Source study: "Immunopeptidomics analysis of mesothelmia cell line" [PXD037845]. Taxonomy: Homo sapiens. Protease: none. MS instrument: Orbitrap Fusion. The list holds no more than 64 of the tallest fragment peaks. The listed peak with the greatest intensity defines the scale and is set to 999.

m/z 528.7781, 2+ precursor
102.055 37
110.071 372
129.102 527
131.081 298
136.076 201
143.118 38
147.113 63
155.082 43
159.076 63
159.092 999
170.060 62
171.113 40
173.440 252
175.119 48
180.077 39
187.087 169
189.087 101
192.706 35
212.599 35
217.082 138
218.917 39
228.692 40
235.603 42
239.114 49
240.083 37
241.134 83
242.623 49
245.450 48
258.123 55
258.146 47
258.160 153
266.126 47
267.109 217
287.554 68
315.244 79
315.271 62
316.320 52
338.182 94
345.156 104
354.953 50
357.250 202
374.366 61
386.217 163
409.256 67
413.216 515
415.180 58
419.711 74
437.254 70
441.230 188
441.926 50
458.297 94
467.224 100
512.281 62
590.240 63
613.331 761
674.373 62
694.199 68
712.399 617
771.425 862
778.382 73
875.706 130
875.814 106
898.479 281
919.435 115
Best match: SAWVTVHEK
Confidence: 0.99
Other possibilities: none in contention
Mods: none
Elemental formula: C48H73N13O14
Monoisotopic mass: 1055.5400 Da
Protein: Myosin light chain kinase, smooth muscle (MYLK, Q15746)
Location: 595-603
Observed mass: 1055.542 Da
Order not fixed by the main ion series: S1-A2, H7-E8
Annotated peaks:
  159.092 imm. W
  613.331 y5
  712.399 y6
  129.102 y1-H2O
  413.216 y3
  110.071 imm. H
  131.081 a2
  898.479 y7
  267.109 HE internal
  441.230 y7-NH3^2
  345.156 b3
  467.224 TVHE internal
  338.182 TVH internal
  437.254 VTVH internal
  147.113 y1
  159.076 b2
  512.281 y4
  258.123 AW internal
  239.114 HE-CO internal
  258.146 y2-H2O
  102.055 imm. E